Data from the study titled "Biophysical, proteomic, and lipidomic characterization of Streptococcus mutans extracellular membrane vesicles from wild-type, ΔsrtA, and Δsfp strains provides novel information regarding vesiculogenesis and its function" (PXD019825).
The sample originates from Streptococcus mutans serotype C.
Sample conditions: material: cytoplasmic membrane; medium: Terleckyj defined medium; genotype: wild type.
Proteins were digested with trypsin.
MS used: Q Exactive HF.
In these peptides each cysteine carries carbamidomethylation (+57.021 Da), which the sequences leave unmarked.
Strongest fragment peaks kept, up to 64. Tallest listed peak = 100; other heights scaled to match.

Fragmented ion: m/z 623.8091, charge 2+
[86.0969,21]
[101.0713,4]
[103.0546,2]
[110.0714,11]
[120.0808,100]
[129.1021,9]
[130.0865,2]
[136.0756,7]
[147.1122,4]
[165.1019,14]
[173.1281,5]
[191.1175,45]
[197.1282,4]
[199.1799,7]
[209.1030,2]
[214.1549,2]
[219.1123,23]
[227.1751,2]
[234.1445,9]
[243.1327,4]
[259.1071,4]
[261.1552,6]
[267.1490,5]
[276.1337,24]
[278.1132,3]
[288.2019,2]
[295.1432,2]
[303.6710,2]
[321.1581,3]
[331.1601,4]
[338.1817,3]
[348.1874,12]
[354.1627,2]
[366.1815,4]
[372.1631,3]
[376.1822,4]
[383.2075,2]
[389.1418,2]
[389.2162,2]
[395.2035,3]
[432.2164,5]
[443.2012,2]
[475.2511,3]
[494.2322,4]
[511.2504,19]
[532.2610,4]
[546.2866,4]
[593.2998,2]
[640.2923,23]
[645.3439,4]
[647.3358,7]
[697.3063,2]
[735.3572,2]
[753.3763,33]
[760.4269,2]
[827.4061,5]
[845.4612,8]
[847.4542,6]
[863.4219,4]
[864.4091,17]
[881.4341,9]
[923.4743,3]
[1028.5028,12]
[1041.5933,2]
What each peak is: {"147.1122": "y1 +K", "234.1445": "y2 +S", "348.1874": "y3 +N", "511.2504": "y4 +Y", "640.2923": "y5 +E", "753.3763": "y6 +I", "881.4341": "y7 +Q", "1028.5028": "y8 +F", "219.1123": "b2 +AF", "366.1815": "b3 +F", "129.1021": "y1-H2O", "130.0865": "y1-NH3", "331.1601": "y3-NH3", "863.4219": "y7-H2O", "864.4091": "y7-NH3", "432.2164": "y7-H2O^2", "191.1175": "a2", "338.1817": "a3", "243.1327": "internal IE", "267.1490": "internal FF-CO", "276.1337": "internal FQ", "278.1132": "internal YN", "295.1432": "internal FF", "389.2162": "internal FQI", "86.0969": "immonium L/I", "101.0713": "immonium Q", "120.0808": "immonium F", "136.0756": "immonium Y"}
Leading candidate: AFFQIEYNSK
P(correct): 99%
Elemental formula: C59H83N13O17; Mass error: +0.5 ppm; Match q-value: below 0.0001; Order not fixed by the main ion series: A1-F2
Likely co-fragmented peptide: LITVHMGNGVSLTAVDGGK, charge 3, m/z 623.67; its peaks: b2 227.1751, y3 261.1552, y4 376.1822, y5 475.2511, y6 546.2866, y7 647.3358, y9 847.4542, b9 923.4743